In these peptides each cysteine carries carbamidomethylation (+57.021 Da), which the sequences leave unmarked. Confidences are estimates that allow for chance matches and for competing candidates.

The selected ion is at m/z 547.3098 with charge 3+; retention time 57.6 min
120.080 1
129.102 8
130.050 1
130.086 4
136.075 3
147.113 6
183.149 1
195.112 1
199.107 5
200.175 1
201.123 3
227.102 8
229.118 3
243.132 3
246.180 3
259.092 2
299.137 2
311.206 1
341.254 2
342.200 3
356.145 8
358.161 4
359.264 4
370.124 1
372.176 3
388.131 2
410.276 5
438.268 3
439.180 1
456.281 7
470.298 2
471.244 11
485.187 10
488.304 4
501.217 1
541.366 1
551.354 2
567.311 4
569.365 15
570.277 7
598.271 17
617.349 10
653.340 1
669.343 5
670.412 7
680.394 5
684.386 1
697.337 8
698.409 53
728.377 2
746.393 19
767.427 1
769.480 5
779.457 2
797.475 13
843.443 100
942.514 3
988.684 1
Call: KVLDLEVPEEELVK
Probability: 99%
PTMs: none | Elemental formula: C74H126N16O25 | Monoisotopic mass: 1638.9080 Da | Mass error: -0.3 ppm | Species: Sordaria macrospora | Precursor neutral mass: 1638.908 Da | Residues the ladder does not order: K1-L3
Fragment assignments:
129.102  y1-H2O
130.086  y1-NH3
147.113  y1
199.107  int(PE-CO)
200.175  a2
201.123  int(LD-CO)
227.102  int(PE)
229.118  int(LD)
243.132  int(LE)
246.180  y2
259.092  int(EE)
341.254  b3
342.200  int(LDL)
356.145  int(PEE)
358.161  int(DLE)
359.264  y3
370.124  int(EEE-H2O)
372.176  int(EEL)
388.131  int(EEE)
438.268  b4-H2O
456.281  b4
470.298  y4-H2O
471.244  int(LDLE)
485.187  int(PEEE)
488.304  y4
501.217  int(EEEL)
541.366  a5
551.354  b5-H2O
569.365  b5
598.271  int(PEEEL)
617.349  y5
670.412  a6
680.394  b6-H2O
697.337  int(PEEELV)
698.409  b6
728.377  y6-H2O
746.393  y6
769.480  a7
779.457  b7-H2O
797.475  b7
843.443  y7
942.514  y8

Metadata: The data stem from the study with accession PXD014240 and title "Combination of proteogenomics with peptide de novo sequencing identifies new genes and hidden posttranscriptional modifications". The sample was sourced from Sordaria macrospora. Sample conditions: strain: R19027 (wild type); genotype: wild type; genome: PRJNA391581; material: mycelium; time: 7 days; medium: BMM liquid medium; method: trypsin digestion, pH 8. The proteins were cleaved with trypsin.